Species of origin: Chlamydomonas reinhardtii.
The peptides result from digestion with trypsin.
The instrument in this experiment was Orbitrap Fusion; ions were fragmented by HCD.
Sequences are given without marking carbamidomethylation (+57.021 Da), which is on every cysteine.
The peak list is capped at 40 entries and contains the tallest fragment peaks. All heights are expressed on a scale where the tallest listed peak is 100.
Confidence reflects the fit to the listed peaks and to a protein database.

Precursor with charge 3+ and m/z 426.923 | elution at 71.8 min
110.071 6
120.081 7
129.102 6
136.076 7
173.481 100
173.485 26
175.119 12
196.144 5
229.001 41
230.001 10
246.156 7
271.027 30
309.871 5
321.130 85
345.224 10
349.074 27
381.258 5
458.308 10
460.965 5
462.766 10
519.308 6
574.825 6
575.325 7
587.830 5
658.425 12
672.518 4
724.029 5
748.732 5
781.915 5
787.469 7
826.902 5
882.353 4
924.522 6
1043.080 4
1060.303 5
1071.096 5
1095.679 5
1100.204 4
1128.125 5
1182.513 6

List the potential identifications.
IQLHESLLVAR
Reliability: 99%

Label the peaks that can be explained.
175.119 [y1] | 658.425 [y6] | 345.224 [y3] | 458.308 [y4] | 462.766 [y8^2+] | 787.469 [y7] | 246.156 [y2] | 575.325 [y10-NH3^2+ M+1] | 924.522 [y8] | 110.071 [imm H] | 519.308 [y9^2+] | 574.825 [y10-NH3^2+]